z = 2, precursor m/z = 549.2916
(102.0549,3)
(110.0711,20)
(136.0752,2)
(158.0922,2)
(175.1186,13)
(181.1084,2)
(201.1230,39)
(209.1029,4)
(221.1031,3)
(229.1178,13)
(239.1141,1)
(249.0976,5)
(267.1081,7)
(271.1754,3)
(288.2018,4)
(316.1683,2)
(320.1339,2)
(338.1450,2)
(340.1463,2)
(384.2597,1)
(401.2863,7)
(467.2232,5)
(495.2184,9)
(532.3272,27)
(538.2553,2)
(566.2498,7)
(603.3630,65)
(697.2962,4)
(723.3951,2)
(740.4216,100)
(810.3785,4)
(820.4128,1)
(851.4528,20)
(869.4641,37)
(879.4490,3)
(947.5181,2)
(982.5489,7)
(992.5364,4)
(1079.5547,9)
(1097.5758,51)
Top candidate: DLEHAMLLR
Est. probability: 99%
Elemental formula: C47H80N14O14S | Intensity explained: 95% | Backbone bonds with an ion: 8 of 8 | Observed mass: 1096.569 Da | Residues the ladder does not order: none
Fragment matches: y6 (740.4216), y5 (603.3630), prec (1097.5758), a2 (201.1230), y7 (869.4641), y4 (532.3272), y7-H2O (851.4528), imm. H (110.0711), y1 (175.1186), b2 (229.1178), b4 (495.2184), y3 (401.2863), y8 (982.5489), int. EH (267.1081), b5 (566.2498), int. EH-H2O (249.0976), a4 (467.2232), b6 (697.2962), int. HA (209.1029), b7 (810.3785), y2 (288.2018), y2-NH3 (271.1754), imm. E (102.0549), int. EHA-H2O (320.1339), int. EHA (338.1450), y6-NH3 (723.3951), int. AML (316.1683), int. HA-CO (181.1084), y1-NH3 (158.0922), b3-H2O (340.1463), int. EH-CO (239.1141), y3-NH3 (384.2597)

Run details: The data also served to build spectral libraries for DIA and PRM assays of SARS-CoV-2 proteins. Proteins were subjected to digestion with trypsin. Instrument | Orbitrap Fusion Lumos.